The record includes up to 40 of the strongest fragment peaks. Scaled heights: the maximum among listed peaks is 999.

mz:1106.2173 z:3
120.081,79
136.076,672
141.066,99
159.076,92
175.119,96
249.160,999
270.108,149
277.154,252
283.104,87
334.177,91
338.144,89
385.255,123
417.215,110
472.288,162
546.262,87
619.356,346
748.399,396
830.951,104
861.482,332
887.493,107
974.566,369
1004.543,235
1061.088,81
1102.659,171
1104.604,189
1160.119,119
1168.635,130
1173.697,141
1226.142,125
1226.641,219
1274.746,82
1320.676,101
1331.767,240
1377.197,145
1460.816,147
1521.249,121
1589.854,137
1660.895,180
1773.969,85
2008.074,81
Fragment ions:
175.119  y1
385.255  y3
472.288  y4
619.356  y5
748.399  y6
861.482  y7
974.566  y8
1102.659  y9
1173.697  y10
1274.746  y11
1331.767  y12
1460.816  y13
1589.854  y14
1660.895  y15
830.951  y15++
1773.969  y16
887.493  y16++
2008.074  y18
1004.543  y18++
1061.088  y19++
1104.604  y20++
1168.635  y21++
1226.142  y22++
1377.197  y26++
277.154  b2
334.177  b3
1160.119  y21-NH3++
417.215  b4-H2O
546.262  b5-H2O
249.160  a2
141.066  int GT-H2O
159.076  int GT
120.081  F immonium
136.076  Y immonium
1226.641  y22++ M+1
Hits:
- YIGTEGGGMDQSISFLAEEGTAKLIEFSPLR (confidence 99%)
Modified residues: none
Error: -1.0 ppm
Matched intensity: 93%
Protein: N-acetylgalactosamine kinase (GALK2, Q01415)
Position in protein: 181-211
Species: Homo sapiens
Observed mass: 3315.630 Da
Order taken from the database: Y1-I2, T4-E5, G6-M9, S14-F15, P29-L30

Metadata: The sample was sourced from Homo sapiens. The peptides result from digestion with trypsin. Fragmentation used: HCD.